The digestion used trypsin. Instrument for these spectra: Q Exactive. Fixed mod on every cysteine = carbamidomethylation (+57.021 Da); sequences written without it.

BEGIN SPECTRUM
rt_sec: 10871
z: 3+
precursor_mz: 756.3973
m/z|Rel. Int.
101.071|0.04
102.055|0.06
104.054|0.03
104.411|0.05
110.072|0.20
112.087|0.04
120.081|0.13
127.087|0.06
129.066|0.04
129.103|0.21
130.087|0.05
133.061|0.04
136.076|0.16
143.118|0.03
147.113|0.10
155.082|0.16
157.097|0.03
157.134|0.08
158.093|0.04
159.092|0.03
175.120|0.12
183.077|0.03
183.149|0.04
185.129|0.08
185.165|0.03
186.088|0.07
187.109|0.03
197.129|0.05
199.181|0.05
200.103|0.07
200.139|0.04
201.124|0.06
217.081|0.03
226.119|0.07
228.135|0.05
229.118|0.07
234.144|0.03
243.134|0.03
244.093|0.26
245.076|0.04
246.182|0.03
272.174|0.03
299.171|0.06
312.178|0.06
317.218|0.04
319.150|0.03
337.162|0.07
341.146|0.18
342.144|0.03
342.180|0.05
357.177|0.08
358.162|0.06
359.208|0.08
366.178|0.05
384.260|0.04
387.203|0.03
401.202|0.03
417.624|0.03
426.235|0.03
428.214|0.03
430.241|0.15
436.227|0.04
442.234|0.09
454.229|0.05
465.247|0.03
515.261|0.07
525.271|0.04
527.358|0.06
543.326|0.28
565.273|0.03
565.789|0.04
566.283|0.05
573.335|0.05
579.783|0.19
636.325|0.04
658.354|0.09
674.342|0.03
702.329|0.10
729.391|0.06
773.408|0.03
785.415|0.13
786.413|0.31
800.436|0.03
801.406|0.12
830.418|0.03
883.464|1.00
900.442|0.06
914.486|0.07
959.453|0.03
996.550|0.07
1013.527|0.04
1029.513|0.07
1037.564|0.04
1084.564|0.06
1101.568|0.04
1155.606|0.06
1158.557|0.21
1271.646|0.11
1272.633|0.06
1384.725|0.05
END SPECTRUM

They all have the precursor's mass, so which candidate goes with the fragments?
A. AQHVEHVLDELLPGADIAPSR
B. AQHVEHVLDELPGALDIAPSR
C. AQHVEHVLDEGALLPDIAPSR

A = AQHVEHVLDELLPGADIAPSR.

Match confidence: near certain
Fragment assignments: 101.071 [immonium Q], 102.055 [immonium E], 110.072 [immonium H], 112.087 [immonium R-NH3], 127.087 [internal-PG-CO], 129.066 [internal-GA], 155.082 [internal-PG], 157.134 [internal-IA-CO], 158.093 [y(1)-NH3], 175.120 [y(1)], 183.077 [b(2)-NH3], 185.129 [internal-IA], 200.103 [b(2)], 201.124 [internal-VE-CO], 217.081 [internal-DE-CO], 226.119 [internal-PGA], 229.118 [internal-VE], 243.134 [internal-EL], 245.076 [internal-DE], 319.150 [b(3)-H2O], 337.162 [b(3)], 341.146 [internal-PGAD], 342.180 [y(3)-NH3], 358.162 [internal-LDE], 359.208 [y(3)], 366.178 [internal-HVE], 401.202 [b(7)^2], 430.241 [y(4)], 436.227 [b(4)], 442.234 [y(9)^2], 454.229 [internal-PGADI], 465.247 [internal-VEHV], 515.261 [b(9)^2], 525.271 [internal-PGADIA], 543.326 [y(5)], 565.273 [b(5)], 579.783 [b(10)^2], 636.325 [b(11)^2], 658.354 [y(6)], 674.342 [a(6)], 702.329 [b(6)], 729.391 [y(7)], 773.408 [a(7)], 786.413 [y(8)], 801.406 [b(7)], 883.464 [y(9)], 914.486 [b(8)], 996.550 [y(10)], 1029.513 [b(9)], 1158.557 [b(10)], 1271.646 [b(11)], 1384.725 [b(12)]
Probable second peptide in the scan: DQLAAIDPDSLTPR [z=2] - 244.093 [b(2)], 272.174 [y(2)], 357.177 [b(3)], 428.214 [b(4)], 573.335 [y(5)], 785.415 [y(7)], 900.442 [y(8)], 1013.527 [y(9)], 1084.564 [y(10)], 1155.606 [y(11)]